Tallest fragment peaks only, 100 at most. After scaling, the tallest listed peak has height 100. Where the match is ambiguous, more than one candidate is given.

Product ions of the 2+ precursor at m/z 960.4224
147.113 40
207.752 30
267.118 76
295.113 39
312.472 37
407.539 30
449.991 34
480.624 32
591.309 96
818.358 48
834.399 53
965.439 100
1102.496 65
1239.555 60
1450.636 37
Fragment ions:
ion	m/z
y1	147.11
a2	267.12
b2	295.11
y7	591.31
b7	818.36
y10	834.40
y11	965.44
y12	1102.50
y13	1239.56
Matches:
1) MYADSIHHMGAN[Deamidated]GSGTAAK (confidence 0.90)
Modifications: deamidation on N12
Molecular formula: C79H122N24O28S2
Calculated mass: 1918.8302 Da
Precursor error: +0.0 ppm
Bonds covered: 7 of 18
Protein: Dehydrogenase-like protein (LtaPh_2510800, A0A640KNF0)

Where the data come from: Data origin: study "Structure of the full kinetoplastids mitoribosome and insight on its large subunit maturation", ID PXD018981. Species in the dataset: Leishmania tarentolae and Trypanosoma cruzi cruzi. Cryo-EM study of mitoribosomes purified from the kinetoplastid parasites Leishmania tarentolae and Trypanosoma cruzi. Proteomics of the purified mitoribosome samples identifies their protein composition. The two species are analysed separately, without a treatment comparison. The peptides result from digestion with trypsin. Precursors were fragmented using HCD; instrument: Q Exactive.